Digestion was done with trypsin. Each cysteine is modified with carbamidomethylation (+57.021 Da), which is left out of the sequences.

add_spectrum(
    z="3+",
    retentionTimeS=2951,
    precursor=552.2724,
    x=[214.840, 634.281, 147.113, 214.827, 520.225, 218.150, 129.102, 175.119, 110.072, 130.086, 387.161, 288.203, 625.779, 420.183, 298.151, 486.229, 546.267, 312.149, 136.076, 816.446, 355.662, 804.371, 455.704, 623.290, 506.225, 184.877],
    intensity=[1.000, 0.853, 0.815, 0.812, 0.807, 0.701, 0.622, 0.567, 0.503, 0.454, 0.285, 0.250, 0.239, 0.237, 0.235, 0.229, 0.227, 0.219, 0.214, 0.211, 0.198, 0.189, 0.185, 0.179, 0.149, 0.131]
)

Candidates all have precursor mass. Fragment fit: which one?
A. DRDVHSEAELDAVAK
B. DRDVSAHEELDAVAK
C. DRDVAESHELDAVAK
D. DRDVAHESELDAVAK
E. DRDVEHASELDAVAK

Answer: A
The counts of b and y ions that match are 12 for A, 7 for B, 7 for C, 7 for D and 7 for E.

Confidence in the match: 99%
Ions assigned:
y1	147.113
y2	218.150
y8	816.446
b3	387.161
b4	486.229
b5	623.290
b5++	312.149
b6++	355.662
b7++	420.183
b8++	455.704
b9++	520.225
b11++	634.281
y1-H2O	129.102
y1-NH3	130.086
precursor-H2O+++	546.267
imm(H)	110.072